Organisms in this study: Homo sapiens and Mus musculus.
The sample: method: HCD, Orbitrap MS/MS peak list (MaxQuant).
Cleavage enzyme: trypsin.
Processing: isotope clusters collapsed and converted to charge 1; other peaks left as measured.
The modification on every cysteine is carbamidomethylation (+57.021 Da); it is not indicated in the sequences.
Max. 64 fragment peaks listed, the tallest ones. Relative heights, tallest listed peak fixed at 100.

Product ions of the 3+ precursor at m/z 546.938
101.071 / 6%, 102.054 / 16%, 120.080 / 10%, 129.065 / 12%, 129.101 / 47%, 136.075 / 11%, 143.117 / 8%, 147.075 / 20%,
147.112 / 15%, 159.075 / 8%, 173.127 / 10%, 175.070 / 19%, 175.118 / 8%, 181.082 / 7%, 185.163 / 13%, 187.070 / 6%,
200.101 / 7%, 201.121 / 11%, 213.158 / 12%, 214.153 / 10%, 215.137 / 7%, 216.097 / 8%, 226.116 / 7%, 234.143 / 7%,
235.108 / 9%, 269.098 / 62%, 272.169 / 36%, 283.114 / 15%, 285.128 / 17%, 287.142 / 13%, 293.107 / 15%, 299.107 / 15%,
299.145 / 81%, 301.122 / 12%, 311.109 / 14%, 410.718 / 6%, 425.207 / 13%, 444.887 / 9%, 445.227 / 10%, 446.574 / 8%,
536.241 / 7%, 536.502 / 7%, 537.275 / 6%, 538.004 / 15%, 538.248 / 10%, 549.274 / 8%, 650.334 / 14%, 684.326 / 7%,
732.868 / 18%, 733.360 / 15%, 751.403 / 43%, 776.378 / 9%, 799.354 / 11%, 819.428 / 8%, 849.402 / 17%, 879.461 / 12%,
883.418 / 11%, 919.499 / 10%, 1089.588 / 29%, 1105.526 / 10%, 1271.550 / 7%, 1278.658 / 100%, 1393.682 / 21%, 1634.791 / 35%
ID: SSADPQAQKYISESK
Probability correct: 80%
Other contenders: SSSDPQAQKYIAESK (10%)
Different peptides fit this precursor.
Identified fragments under the best match: 101.071 = imm. Q | 102.054 = imm. E | 129.101 = y1-H2O | 136.075 = imm. Y | 147.075 = a2 | 147.112 = y1 | 175.070 = b2 | 234.143 = y2 | 425.207 = int PQAQ | 732.868 = y13++ | 776.378 = y14++ | 1278.658 = y11 | 1393.682 = y12